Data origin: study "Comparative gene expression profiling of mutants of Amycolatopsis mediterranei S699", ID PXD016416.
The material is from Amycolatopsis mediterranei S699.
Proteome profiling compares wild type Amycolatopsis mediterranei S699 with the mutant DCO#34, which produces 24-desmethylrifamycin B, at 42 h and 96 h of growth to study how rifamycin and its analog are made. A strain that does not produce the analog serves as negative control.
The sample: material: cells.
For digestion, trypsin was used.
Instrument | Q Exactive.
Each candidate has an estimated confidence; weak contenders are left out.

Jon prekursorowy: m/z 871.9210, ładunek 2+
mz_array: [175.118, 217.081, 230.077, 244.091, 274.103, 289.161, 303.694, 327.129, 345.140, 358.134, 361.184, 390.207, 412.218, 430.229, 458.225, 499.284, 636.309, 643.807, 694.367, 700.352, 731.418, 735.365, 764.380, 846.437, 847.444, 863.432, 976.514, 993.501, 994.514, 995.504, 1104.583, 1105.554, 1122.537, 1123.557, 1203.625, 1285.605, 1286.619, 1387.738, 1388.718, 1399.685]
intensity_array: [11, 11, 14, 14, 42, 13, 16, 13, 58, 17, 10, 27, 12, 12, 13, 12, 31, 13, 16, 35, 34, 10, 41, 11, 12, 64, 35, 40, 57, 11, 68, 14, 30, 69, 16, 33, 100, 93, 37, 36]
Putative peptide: TDGALYEFDNKVTGGR (confidence 0.99)
Mass error: +0.2 ppm; Matched intensity: 32%; Bond coverage: 11 of 15; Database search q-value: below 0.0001; Protein: Elongation factor G (fusA, A0A9R0NRC4); Protein's organism: Amycolatopsis mediterranei; Residues whose order the peaks leave open: T1-D2, N10-V12
Fragment matches:
y1: 175.118
y3: 289.161
y4: 390.207
y7: 731.418
y8: 846.437
y9: 993.501
y10: 1122.537
y11: 1285.605
y13++: 735.365
b2: 217.081
b3: 274.103
b4: 345.140
b5: 458.225
b4-H2O: 327.129
a5: 430.229
DGA internal: 244.091
y8 13C: 847.444